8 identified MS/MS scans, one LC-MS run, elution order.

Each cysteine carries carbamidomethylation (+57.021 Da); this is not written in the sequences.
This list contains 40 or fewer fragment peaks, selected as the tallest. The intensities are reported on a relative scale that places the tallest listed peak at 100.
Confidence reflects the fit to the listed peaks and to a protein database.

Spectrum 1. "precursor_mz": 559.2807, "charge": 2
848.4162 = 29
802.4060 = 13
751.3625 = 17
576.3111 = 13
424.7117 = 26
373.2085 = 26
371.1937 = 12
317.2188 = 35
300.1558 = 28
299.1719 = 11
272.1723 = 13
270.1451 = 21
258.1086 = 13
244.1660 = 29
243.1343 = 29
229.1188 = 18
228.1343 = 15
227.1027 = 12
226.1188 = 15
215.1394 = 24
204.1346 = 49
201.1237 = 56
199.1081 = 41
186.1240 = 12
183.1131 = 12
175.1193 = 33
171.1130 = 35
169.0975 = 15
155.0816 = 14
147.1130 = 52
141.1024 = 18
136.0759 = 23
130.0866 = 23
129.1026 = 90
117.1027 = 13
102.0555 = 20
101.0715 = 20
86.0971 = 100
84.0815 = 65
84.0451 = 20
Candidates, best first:
1) TPAPGAYSPEK, confident, 99%
Precursor neutral mass: 1116.547 Da
Explained peaks:
84.05: imm. E-H2O
84.08: imm. K-NH3
102.06: imm. E
129.10: y1-H2O
130.09: y1-NH3
136.08: imm. Y
147.11: y1
171.11: a2
199.11: b2
226.12: int. APG
270.15: b3
373.21: y3
424.71: y8^2
751.36: y7
848.42: y8

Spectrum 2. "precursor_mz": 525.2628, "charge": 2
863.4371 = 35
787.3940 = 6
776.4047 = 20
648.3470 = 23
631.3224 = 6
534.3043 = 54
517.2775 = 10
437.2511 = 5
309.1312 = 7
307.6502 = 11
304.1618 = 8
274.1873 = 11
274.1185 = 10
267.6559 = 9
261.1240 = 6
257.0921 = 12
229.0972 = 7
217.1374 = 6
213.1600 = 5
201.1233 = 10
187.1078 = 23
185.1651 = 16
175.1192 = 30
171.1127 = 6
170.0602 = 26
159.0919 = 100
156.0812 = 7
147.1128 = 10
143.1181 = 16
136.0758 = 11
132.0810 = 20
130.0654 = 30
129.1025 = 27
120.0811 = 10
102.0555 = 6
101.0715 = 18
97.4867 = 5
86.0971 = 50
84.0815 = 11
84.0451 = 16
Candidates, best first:
1) WSQNPYVR, confident, 99%
Precursor neutral mass: 1048.511 Da
Explained peaks:
84.05: imm. Q-NH3
101.07: imm. Q
136.08: imm. Y
159.09: imm. W
175.12: y1
261.12: int. PY
267.66: y4^2
274.12: b2
274.19: y2
437.25: y3
517.28: y4-NH3
534.30: y4
631.32: y5-NH3
648.35: y5
776.40: y6
863.44: y7

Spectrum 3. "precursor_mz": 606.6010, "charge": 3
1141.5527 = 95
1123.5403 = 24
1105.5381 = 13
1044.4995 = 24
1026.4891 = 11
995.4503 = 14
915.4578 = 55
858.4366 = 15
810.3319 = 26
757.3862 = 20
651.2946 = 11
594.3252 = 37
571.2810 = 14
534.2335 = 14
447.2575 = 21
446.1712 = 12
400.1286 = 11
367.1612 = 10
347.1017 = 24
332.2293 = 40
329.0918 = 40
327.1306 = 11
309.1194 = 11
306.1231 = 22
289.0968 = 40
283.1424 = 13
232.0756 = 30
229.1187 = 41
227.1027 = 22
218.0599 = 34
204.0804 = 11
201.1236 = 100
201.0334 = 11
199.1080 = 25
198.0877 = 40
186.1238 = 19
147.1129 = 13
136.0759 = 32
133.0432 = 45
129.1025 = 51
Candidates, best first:
1) VEGCACPEGTYFDGKK, confident, 99%
Precursor neutral mass: 1816.781 Da
Explained peaks:
129.10: y1-H2O
133.04: imm. C(cam)
136.08: imm. Y
147.11: y1
186.12: int. GK
199.11: int. PE-CO
201.12: a2
204.08: int. CA-CO
218.06: int. GC
227.10: int. PE
229.12: b2
232.08: int. CA
289.10: int. GCA
329.09: int. EGC-H2O
332.23: y3
347.10: int. EGC
446.17: b4
447.26: y4
571.28: y10^2
594.33: y5
651.29: y11^2
757.39: y6
858.44: y7
915.46: y8
1026.49: y9-H2O
1044.50: y9
1123.54: y10-H2O
1141.55: y10

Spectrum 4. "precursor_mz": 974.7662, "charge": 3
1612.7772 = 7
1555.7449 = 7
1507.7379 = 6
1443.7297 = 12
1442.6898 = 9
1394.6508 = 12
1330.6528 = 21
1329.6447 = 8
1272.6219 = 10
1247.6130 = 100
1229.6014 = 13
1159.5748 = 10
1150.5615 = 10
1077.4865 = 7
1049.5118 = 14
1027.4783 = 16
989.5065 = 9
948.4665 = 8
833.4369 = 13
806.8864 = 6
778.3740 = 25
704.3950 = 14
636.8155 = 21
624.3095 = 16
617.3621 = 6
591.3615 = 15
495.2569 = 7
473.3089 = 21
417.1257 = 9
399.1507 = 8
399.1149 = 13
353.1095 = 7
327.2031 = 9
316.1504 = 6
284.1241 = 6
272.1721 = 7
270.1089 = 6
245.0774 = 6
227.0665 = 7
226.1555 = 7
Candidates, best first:
1) SIDDGDEDGPDGELLM[Oxidation]PTTDGSESPTKK, probable, 90%
Precursor neutral mass: 2921.277 Da
Explained peaks:
227.07: int. DE-H2O
245.08: int. DE
270.11: int. DGP
316.15: b3
327.20: int. PTK
399.15: int. EDGP
417.13: int. DGDE
473.31: y4
624.31: y12^2
833.44: y8
948.47: y9
1049.51: y10
1150.56: y11
1229.60: y12-H2O
1247.61: y12
1330.65: y13-CH4SO
1394.65: y13
1443.73: y14-CH4SO
1507.74: y14

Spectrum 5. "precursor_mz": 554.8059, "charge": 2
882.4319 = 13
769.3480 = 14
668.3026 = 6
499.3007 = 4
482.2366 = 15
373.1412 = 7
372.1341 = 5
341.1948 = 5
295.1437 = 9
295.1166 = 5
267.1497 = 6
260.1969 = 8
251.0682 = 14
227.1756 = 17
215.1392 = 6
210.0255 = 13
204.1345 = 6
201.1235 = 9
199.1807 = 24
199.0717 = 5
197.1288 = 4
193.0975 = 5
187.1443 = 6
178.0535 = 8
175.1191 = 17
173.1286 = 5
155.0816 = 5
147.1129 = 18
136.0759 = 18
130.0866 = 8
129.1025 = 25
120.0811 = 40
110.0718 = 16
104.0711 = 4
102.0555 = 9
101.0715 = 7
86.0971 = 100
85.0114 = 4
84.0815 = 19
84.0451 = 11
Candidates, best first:
1) ILITADGSYR, confident, 99%
Precursor neutral mass: 1107.597 Da
Explained peaks:
86.10: imm. L/I
136.08: imm. Y
175.12: y1
187.14: int. IT-CO
197.13: int. IT-H2O
199.18: a2
215.14: int. IT
227.18: b2
482.24: y4
668.30: y6
769.35: y7
882.43: y8

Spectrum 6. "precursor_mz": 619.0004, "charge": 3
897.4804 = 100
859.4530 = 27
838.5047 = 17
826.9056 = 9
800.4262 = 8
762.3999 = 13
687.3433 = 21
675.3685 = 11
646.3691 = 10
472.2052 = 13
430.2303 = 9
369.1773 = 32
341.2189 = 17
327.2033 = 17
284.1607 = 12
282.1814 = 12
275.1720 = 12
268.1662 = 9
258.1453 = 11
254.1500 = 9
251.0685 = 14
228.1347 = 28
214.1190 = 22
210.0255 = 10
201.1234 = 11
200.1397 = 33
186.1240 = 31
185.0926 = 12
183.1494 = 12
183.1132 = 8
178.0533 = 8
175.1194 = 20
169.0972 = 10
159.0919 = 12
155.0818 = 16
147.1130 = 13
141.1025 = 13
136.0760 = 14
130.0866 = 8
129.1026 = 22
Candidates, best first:
1) NVLSTLPGVDPSSEAIQK, probable, 90%
Precursor neutral mass: 1853.979 Da
Explained peaks:
129.10: y1-H2O
130.09: y1-NH3
147.11: y1
186.12: a2
214.12: b2
254.15: int. PGV
258.15: y2-NH3
268.17: int. LPG
275.17: y2
327.20: b3
369.18: int. PGVD
430.23: y8^2
472.21: int. PSSEA
675.37: y6
762.40: y7
859.45: y8

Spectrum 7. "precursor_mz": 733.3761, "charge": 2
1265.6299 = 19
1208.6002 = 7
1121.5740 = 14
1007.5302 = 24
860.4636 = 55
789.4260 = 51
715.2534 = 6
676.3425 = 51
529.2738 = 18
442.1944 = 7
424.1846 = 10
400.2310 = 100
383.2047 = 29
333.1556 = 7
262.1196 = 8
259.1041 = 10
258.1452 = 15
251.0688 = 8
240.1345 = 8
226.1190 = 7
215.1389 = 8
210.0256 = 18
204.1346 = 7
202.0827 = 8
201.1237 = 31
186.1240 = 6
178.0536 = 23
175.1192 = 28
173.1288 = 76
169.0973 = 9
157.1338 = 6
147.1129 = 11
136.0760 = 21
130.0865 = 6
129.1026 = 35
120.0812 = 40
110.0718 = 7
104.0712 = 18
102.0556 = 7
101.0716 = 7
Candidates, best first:
1) SLGSNFAIFEPGAR, confident, 99%
Precursor neutral mass: 1464.738 Da
Explained peaks:
102.06: imm. E
120.08: imm. F
173.13: a2
175.12: y1
201.12: b2
202.08: int. SN
226.12: int. PGA
240.13: b3-H2O
258.15: b3
259.10: int. GSN
262.12: int. NF
333.16: int. NFA
383.20: y4-NH3
400.23: y4
442.19: b5-NH3
529.27: y5
676.34: y6
789.43: y7
860.46: y8
1007.53: y9
1121.57: y10
1208.60: y11
1265.63: y12

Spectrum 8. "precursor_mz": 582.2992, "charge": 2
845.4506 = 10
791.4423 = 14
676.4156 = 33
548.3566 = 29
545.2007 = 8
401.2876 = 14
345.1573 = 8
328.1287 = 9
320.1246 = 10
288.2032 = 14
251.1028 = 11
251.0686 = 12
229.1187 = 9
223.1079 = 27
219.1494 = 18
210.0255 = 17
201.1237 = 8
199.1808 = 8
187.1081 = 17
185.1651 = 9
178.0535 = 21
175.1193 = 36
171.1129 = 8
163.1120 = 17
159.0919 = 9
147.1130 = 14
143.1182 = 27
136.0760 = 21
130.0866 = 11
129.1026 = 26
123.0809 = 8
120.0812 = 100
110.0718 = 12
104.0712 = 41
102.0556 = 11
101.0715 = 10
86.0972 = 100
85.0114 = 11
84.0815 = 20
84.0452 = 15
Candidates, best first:
1) [Gln->pyro-Glu]-QNFDGAFLLR, confident, 99%
Precursor neutral mass: 1162.584 Da
Explained peaks:
84.05: a1
86.10: imm. L/I
101.07: imm. Q
120.08: imm. F
175.12: y1
288.20: y2
320.12: int. FDG
345.16: a3
401.29: y3
545.20: b5
548.36: y4
676.42: y6
791.44: y7

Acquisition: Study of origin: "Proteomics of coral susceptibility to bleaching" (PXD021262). Experimental condition: organism: Montipora capitata; material: coral tissue and skeletal matrix. Protein cleavage by trypsin. The instrument was Q Exactive, and the fragmentation method was HCD.